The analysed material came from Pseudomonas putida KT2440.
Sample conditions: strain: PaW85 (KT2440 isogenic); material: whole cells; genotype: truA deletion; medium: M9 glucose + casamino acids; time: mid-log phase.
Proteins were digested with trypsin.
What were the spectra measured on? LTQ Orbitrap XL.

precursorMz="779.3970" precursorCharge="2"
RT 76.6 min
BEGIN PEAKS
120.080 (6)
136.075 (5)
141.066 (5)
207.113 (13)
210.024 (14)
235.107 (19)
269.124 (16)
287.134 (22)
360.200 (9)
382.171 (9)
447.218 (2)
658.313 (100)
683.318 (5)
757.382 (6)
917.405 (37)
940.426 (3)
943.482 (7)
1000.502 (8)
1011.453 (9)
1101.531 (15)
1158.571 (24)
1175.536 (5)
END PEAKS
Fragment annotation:
y6	658.313
y7 +V	757.382
y9 +SV	943.482
y10 +G	1000.502
y12 +GT	1158.571
b3 +GTQ	287.134
b2-H2O	141.066
b3-H2O	269.124
Top candidate: GTQIGTGSVVPGQDNK (prob. 90%)
Elemental formula: C64H108N20O25; Precursor mass error: -0.0 ppm; Cleavages seen: 6 of 15; Protein match: Flagellar hook-associated protein 1 (flgK, Q88ES2); Position in protein: 508-523; Protein's organism: Pseudomonas putida; Measured neutral mass: 1556.779 Da